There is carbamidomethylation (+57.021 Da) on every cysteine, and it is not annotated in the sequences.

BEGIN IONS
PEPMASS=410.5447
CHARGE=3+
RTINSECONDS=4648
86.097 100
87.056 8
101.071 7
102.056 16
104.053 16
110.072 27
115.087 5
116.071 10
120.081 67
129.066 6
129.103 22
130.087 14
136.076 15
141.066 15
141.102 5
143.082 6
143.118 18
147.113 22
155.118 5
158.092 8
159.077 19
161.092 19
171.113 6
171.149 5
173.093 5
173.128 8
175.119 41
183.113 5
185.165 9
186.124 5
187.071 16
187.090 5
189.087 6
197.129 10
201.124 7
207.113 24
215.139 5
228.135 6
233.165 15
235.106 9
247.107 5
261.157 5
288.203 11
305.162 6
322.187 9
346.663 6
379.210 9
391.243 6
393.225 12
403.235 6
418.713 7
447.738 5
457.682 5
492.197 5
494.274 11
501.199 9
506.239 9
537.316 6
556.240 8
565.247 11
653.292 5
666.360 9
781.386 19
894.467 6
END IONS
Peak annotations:
mz,ion
147.113,y1 +K
537.316,y4 +SFR
666.360,y5 +E
781.386,y6 +D
894.467,y7 +L
447.738,y7++
189.087,b2 +TS
129.103,y1-H2O
130.087,y1-NH3
161.092,a2
86.097,imm(L/I)
102.056,imm(E)
120.081,imm(F)
Candidate peptides:
- TSFLDESFRK, probability 99%
Elemental formula: C55H84N14O18
Calculated monoisotopic mass: 1228.6088 Da
Bonds covered: 6 of 9
Species: Caenorhabditis elegans
Order not fixed by the main ion series: T1-S2, S7-R9

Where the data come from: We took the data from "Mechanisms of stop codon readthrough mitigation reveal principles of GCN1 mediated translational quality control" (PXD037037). Organisms in this study: Caenorhabditis elegans and Homo sapiens. Proteolytic enzyme: trypsin. Fragmentation by HCD; spectra measured on Q Exactive HF.